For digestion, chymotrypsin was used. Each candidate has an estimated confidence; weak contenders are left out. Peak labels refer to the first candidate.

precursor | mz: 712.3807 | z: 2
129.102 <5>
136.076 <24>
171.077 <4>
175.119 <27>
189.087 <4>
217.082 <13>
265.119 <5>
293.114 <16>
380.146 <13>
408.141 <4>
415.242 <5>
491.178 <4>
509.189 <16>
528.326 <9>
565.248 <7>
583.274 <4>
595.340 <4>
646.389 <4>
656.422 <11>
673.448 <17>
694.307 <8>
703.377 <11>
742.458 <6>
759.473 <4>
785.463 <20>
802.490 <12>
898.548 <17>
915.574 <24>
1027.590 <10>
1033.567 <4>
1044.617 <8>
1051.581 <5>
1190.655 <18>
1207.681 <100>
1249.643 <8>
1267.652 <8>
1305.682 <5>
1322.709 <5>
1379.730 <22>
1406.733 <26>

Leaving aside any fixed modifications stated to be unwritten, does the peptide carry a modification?
Negative.

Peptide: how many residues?
It contains 11 residues.

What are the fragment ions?
  175.119 y1
  673.448 y5
  802.490 y6
  915.574 y7
  1044.617 y8
  1207.681 y9
  1322.709 y10
  217.082 b2
  380.146 b3
  509.189 b4
  1249.643 b10
  415.242 y3-NH3
  528.326 y4-NH3
  656.422 y5-NH3
  785.463 y6-NH3
  898.548 y7-NH3
  1027.590 y8-NH3
  1190.655 y9-NH3
  595.340 y9-H2O++
  1305.682 y10-NH3
  491.178 b4-H2O
  189.087 a2
  703.377 prec-H2O++
  265.119 internal YE-CO
  293.114 internal YE
  408.141 internal DYE
  136.076 Y immonium

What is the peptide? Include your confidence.
TDYEIEKITRR, probability 0.99

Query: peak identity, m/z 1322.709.
For m/z 1322.709, the assignment is y10: the last 10 residues (DYEIEKITRR), charge 1+.

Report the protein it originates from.
Glutamate dehydrogenase (gdh-1, Q23621), residues 172 to 182.